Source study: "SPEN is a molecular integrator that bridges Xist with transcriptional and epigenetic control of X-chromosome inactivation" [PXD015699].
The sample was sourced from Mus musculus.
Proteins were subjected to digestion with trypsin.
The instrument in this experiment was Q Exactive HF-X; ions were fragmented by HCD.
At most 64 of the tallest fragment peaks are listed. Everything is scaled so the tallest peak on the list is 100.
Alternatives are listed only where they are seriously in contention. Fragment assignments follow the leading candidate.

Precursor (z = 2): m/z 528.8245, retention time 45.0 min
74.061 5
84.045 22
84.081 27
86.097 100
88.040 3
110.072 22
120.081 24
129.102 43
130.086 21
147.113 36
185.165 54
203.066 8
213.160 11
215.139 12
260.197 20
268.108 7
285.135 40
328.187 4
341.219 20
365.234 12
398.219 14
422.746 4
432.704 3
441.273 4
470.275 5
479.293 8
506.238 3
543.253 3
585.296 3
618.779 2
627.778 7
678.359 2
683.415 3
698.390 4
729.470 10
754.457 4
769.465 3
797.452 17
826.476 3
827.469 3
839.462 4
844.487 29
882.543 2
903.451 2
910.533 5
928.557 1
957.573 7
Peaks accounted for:
147.113 → y1
260.197 → y2
365.234 → y6++
844.487 → y7
422.746 → y7++
957.573 → y8
479.293 → y8++
213.160 → b2
328.187 → b3
441.273 → b4
797.452 → b7
910.533 → b8
129.102 → y1-H2O
130.086 → y1-NH3
826.476 → y7-H2O
827.469 → y7-NH3
185.165 → a2
882.543 → a8
470.275 → LRAE internal
84.045 → imm. E-H2O
84.081 → imm. K-NH3
86.097 → imm. L/I
88.040 → imm. D
Best match: VIDLRAELK (confident, 99%)
Modifications: none
Calculated mass: 1055.6339 Da
Cleavages seen: 6 of 8
Order not shown by the fragments: R5-E7